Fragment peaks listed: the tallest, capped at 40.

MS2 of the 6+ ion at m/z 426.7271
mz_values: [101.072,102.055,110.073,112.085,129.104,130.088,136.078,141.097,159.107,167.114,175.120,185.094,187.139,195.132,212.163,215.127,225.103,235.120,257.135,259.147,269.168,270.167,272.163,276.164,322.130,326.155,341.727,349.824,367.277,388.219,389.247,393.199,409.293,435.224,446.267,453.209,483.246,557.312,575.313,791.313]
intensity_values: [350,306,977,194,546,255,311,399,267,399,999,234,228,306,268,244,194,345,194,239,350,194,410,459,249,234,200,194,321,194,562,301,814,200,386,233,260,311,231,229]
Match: KMAGVQYHPEVLHSPHGQAVLTR, 60%
Explained peaks: {"y1": 175.120, "immonium H": 110.073, "y3": 389.247, "y2": 276.164, "immonium Q": 101.072, "immonium Y": 136.078, "immonium E": 102.055, "y3++": 195.132, "immonium R-NH3": 112.085}

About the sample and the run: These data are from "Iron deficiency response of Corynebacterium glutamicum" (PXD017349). The sample was obtained from Corynebacterium glutamicum ATCC 13032. Experimental condition: strain: ATCC 13032; genotype: wild type; material: cells; medium: glucose minimal medium; time: late exponential phase; treatment: regular iron; dose: 36 µM iron. enzyme=trypsin. Acquired on TripleTOF 6600.